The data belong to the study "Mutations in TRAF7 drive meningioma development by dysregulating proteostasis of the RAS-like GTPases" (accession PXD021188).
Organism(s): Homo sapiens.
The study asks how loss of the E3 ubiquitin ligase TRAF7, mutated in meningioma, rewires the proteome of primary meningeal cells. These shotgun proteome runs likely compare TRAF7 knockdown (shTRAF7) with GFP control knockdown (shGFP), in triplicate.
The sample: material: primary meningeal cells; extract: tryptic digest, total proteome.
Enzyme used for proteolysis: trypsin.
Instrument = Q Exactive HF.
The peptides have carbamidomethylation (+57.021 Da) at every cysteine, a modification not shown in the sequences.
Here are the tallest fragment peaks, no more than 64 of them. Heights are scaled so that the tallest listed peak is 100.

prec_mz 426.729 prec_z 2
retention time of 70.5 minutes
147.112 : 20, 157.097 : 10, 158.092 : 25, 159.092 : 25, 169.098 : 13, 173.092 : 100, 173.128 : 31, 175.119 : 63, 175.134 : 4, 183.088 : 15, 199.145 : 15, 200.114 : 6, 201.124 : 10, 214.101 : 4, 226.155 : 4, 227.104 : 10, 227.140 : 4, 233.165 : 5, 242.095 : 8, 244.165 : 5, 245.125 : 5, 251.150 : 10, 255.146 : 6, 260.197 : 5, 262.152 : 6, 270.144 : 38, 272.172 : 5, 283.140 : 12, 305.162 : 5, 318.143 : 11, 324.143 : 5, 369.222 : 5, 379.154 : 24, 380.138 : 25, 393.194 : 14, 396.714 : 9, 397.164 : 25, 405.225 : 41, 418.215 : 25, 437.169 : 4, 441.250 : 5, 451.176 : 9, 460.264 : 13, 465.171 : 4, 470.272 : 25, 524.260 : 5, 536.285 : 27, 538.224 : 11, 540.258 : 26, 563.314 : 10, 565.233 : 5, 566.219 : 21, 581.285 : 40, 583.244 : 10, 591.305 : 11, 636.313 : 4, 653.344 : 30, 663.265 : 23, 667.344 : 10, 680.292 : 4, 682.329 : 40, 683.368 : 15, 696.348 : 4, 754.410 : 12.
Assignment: APTVDPPR - 0.85
Monoisotopic mass: 851.4501 Da
Explained intensity: 22%
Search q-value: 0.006
Protein match: INO80 complex subunit D (INO80D, Q53TQ3)
Location: 272-279
Neutral mass: 851.443 Da
Peaks accounted for:
| m/z | ion |
|---|---|
| 158.092 | y1-NH3 |
| 169.098 | b2 |
| 175.119 | y1 |
| 255.146 | y2-NH3 |
| 270.144 | b3 |
| 272.172 | y2 |
| 369.222 | y3 |
| 418.215 | p-NH3++ |
| 581.285 | b6 |
| 667.344 | y6-NH3 |